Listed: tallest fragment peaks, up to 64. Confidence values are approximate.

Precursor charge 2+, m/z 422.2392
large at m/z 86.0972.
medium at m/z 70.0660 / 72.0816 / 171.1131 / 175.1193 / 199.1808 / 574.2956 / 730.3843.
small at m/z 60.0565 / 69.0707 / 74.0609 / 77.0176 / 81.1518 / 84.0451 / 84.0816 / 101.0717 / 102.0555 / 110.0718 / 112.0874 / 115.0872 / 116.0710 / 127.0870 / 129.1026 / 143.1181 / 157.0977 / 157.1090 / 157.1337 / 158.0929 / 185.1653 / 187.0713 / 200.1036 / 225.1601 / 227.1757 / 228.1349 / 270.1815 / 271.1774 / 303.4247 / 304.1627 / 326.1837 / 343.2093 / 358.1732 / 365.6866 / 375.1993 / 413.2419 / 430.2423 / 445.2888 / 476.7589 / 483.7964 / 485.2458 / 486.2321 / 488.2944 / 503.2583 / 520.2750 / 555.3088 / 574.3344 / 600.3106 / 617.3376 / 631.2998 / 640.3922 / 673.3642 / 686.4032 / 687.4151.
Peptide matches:
1. IGVAQAER | confident, 99%
Share of listed intensity explained: 71%; Bond coverage: 7 of 7; Taxon: Candidatus Nitrospira; Measured neutral mass: 842.464 Da; Order taken from the database: none
Explained peaks: imm. V at 72.0816, imm. E-H2O at 84.0451, imm. L/I at 86.0972, imm. Q at 101.0717, imm. E at 102.0555, imm. R-NH3 at 112.0874, int GV-CO at 129.1026, a2 at 143.1181, int GV at 157.0977, y1-H2O at 157.1090, y1-NH3 at 158.0929, b2 at 171.1131, y1 at 175.1193, int AQ at 200.1036, int GVA at 228.1349, b3 at 270.1815, y2 at 304.1627, y3-NH3 at 358.1732, y3 at 375.1993, y4-H2O at 485.2458, y4-NH3 at 486.2321, y4 at 503.2583, y5 at 574.2956, y6 at 673.3642, y7 at 730.3843

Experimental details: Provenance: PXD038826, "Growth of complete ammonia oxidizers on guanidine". Sample origin: Candidatus Nitrospira inopinata. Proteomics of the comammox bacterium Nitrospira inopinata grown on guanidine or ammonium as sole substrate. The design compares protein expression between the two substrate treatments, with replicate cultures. Cleaved with trypsin. Data were collected with HCD fragmentation on Q Exactive HF.